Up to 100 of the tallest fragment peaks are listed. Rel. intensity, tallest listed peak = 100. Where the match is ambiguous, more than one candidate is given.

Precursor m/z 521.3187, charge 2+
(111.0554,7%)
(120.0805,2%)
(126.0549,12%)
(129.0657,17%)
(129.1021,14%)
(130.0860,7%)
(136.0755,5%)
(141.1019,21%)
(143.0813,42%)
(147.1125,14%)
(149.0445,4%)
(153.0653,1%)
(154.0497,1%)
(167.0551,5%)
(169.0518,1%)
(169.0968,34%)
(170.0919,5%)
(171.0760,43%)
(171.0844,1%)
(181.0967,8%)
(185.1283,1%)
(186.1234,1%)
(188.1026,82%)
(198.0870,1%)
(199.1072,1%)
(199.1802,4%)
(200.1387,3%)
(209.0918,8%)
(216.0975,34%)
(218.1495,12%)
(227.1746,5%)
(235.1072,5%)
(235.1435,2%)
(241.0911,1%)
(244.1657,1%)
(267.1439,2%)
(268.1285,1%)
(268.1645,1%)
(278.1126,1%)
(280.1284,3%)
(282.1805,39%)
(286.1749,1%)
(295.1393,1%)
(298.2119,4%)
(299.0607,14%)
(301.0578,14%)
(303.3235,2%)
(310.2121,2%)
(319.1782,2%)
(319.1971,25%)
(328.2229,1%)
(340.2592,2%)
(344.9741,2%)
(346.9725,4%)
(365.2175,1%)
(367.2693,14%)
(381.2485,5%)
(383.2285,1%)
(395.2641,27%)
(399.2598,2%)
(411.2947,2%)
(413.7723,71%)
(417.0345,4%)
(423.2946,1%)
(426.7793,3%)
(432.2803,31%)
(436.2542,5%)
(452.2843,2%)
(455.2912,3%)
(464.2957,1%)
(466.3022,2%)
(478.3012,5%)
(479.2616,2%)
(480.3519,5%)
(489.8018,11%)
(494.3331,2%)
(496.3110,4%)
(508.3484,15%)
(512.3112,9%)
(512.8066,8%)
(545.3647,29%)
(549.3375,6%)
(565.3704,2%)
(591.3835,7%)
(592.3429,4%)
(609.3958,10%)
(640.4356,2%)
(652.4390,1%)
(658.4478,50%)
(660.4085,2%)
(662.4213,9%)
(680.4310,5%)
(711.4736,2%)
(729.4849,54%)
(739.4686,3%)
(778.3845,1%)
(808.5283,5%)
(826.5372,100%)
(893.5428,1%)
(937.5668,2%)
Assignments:
m/z 129.1021: y1-H2O
m/z 130.0860: y1-NH3
m/z 141.1019: int PA-CO
m/z 147.1125: y1
m/z 169.0968: int PA
m/z 181.0967: int TP-H2O
m/z 185.1283: int AL
m/z 188.1026: a2
m/z 198.0870: b2-H2O
m/z 199.1072: int TP
m/z 199.1802: int LI-CO
m/z 200.1387: y2-H2O
m/z 216.0975: b2
m/z 218.1495: y2
m/z 227.1746: int LI
m/z 268.1645: int LTA-H2O
m/z 282.1805: int PAL
m/z 286.1749: int LTA
m/z 295.1393: b3-H2O
m/z 298.2119: int ALI
m/z 310.2121: int ILT-H2O
m/z 319.1971: y3
m/z 328.2229: int ILT
m/z 340.2592: int LIL
m/z 383.2285: int TPAL
m/z 395.2641: int PALI
m/z 399.2598: int ILTA
m/z 411.2947: int ALIL
m/z 413.7723: y8²⁺
m/z 432.2803: y4
m/z 455.2912: y9-H2O²⁺
m/z 464.2957: y9²⁺
m/z 479.2616: b5-H2O
m/z 508.3484: int PALIL
m/z 512.3112: parent-H2O²⁺
m/z 512.8066: parent-NH3²⁺
m/z 545.3647: y5
m/z 592.3429: b6-H2O
m/z 609.3958: int PALILT
m/z 640.4356: y6-H2O
m/z 658.4478: y6
m/z 711.4736: y7-H2O
m/z 729.4849: y7
m/z 808.5283: y8-H2O
m/z 826.5372: y8
Peptide: NTPALILTAK (0.99)
Explained intensity: 70%; Bonds covered: 9 of 9; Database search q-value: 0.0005; Source protein: Response regulator receiver domain protein (NAMH_0250, B9L7R6); Location: 71-80; Observed mass: 1040.623 Da

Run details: The sample was taken from Nautilia sp. PV-1. Sample details: strain: PV-1; material: cells; genome: NZ_CP026530. Digested with trypsin. The experiment used Q Exactive HF as its mass spectrometer.